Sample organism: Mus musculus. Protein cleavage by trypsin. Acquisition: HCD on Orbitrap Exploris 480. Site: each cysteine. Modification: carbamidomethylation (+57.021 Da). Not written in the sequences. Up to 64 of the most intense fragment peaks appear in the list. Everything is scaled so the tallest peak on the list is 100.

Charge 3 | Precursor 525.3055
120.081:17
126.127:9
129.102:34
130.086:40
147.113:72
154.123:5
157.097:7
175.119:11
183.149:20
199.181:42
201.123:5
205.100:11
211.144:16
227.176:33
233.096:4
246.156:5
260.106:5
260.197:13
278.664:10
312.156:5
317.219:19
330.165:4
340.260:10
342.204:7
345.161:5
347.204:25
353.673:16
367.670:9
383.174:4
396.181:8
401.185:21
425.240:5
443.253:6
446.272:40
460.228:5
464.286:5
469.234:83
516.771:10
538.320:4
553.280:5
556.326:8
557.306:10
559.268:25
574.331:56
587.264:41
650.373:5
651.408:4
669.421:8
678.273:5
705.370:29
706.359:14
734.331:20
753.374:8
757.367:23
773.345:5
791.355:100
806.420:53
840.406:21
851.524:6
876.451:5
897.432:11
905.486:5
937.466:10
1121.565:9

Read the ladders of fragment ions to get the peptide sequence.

The neutral mass is 1572.895 Da for the 3+ precursor at m/z 525.3055.

y ladder (C-terminus first), start = water + proton (19.018):
y1 175.119: +156.101 = R
y2 246.156: +71.037 = A
y3 347.204: +101.048 = T
y4 446.272: +99.068 = V
y5 574.331: +128.059 = Q
y6 705.370: +131.039 = M
y7 806.420: +101.050 = T
y8 905.486: +99.066 = V
y10 1121.565: +216.079 = a gap (could be D + T, or E + S, in either order)
Between the last y ion and the whole peptide (MH+): 452.34 = a gap (residues unknown)

For the b series, read from the N-terminus and start from a proton (1.007):
b2 227.176: +226.169 = maybe L/I + L/I
b3 340.260: +113.084 = L/I
b 669.421: +329.161 = a gap (residues unknown)

The complement of y 1121.565 lies 113.08 from b 340.260: L/I

These singly charged ions give only part of the sequence: [gap 226.169]LL[gap 216.079]VTMQVTAR. L stands for leucine or isoleucine, which have the same mass.

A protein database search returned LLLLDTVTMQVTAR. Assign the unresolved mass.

- LL: calculated 226.168, observed 226.169
- DT: calculated 216.075, observed 216.079
Peptide mass: 1572.891 Da (calculated).

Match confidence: 99%
Fragment ions:
mz,ion
175.119,y1
246.156,y2
347.204,y3
446.272,y4
574.331,y5
705.370,y6
806.420,y7
905.486,y8
1121.565,y10
227.176,b2
340.260,b3
669.421,b6
556.326,y5-H2O
557.306,y5-NH3
278.664,y5-H2O++
651.408,b6-H2O
851.524,b8-H2O
199.181,a2
312.156,int(LDT-H2O)
330.165,int(LDT)
342.204,int(LLD)
443.253,int(LLDT)